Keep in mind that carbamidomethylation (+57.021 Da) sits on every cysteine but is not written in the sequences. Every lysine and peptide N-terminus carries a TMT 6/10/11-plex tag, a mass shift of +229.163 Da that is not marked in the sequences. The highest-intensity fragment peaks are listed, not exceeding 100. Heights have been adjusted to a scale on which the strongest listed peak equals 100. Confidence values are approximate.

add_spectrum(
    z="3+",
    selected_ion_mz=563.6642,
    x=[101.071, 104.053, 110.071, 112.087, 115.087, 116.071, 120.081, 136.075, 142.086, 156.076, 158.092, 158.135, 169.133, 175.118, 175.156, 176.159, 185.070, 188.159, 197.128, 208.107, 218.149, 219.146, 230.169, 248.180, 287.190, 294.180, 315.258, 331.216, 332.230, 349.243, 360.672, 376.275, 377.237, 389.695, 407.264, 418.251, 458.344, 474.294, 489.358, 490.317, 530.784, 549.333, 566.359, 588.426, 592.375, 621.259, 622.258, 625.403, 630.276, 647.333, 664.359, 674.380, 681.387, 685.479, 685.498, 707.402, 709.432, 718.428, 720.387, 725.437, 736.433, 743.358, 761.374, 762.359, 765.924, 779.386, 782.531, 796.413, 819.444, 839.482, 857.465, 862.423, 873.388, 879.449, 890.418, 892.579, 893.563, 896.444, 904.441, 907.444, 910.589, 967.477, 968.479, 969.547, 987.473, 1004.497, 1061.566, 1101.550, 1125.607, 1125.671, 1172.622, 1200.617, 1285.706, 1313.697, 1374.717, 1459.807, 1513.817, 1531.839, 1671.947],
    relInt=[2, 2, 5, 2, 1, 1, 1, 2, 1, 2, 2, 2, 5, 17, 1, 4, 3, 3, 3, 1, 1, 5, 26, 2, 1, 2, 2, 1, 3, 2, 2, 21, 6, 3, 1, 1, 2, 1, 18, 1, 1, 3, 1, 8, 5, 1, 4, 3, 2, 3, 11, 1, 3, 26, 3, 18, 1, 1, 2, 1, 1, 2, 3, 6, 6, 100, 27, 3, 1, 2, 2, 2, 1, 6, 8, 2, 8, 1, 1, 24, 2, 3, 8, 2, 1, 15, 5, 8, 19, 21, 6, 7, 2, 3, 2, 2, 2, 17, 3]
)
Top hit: YRDDQPPVIK
Posterior probability: 99%
Next best: none found
Matched intensity: 61%; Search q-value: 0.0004; Taxon: Nematostella vectensis; Observed mass: 1687.971 Da; Order taken from the database: Y1-R2
Fragment ions: 101.071 immonium Q | 112.087 immonium R-17 | 136.075 immonium Y | 169.133 internal PV-28 | 197.128 internal PV | 230.169 whole tag | 294.180 internal PPV | 376.275 y1 | 407.264 internal PPVI | 489.358 y2 | 549.333 b2 | 588.426 y3 | 647.333 b3-17 | 664.359 b3 | 685.479 y4 | 761.374 b4-18 | 762.359 b4-17 | 779.386 b4 | 782.531 y5 | 879.449 a5 | 890.418 b5-17 | 893.563 y6-17 | 907.444 b5 | 910.589 y6 | 987.473 b6-17 | 1004.497 b6 | 1101.550 b7 | 1172.622 a8 | 1200.617 b8 | 1285.706 a9 | 1313.697 b9

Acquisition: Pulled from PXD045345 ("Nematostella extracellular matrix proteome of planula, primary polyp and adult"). The sample was sourced from Nematostella vectensis. Conditions of this sample: material: decellularized mesoglea (extracellular matrix). The proteins were cleaved with trypsin. Spectrometer: Q Exactive.